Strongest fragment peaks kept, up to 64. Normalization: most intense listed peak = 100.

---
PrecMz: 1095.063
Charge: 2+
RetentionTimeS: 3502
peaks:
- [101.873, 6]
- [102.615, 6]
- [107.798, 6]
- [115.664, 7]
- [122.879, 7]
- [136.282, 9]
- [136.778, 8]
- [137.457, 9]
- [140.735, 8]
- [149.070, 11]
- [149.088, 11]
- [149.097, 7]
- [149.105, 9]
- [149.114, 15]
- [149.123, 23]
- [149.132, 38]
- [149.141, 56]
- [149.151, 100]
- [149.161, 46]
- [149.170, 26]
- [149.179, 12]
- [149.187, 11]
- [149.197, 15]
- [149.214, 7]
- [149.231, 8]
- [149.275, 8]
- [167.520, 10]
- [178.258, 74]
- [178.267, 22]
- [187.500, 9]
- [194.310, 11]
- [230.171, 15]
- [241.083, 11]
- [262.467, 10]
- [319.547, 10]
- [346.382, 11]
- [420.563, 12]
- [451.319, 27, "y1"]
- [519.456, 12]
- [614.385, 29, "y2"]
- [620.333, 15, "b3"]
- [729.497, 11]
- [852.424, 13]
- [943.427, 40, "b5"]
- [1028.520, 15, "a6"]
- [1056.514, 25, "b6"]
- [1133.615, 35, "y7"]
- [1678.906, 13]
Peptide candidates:
- (+304.21)-NSNYC(+57.02)LPSYTAYK(+304.21) (0.90)
Modifications: a TMTpro tag on the N-terminus, carbamidomethylation on C5 and a TMTpro tag on K13; Calculated mass: 2188.1120 Da; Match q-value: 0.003; From protein: Ubiquitin carboxyl-terminal hydrolase 15 (Usp15, Q8R5H1); Protein positions: 260-272; Organism: Mus musculus

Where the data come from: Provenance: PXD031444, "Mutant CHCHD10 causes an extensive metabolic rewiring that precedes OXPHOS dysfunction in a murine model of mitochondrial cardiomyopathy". The sample was obtained from Mus musculus. The sample: material: heart. Protein cleavage by trypsin. The measurements used Orbitrap Fusion Lumos as the mass spectrometer and HCD for fragmentation.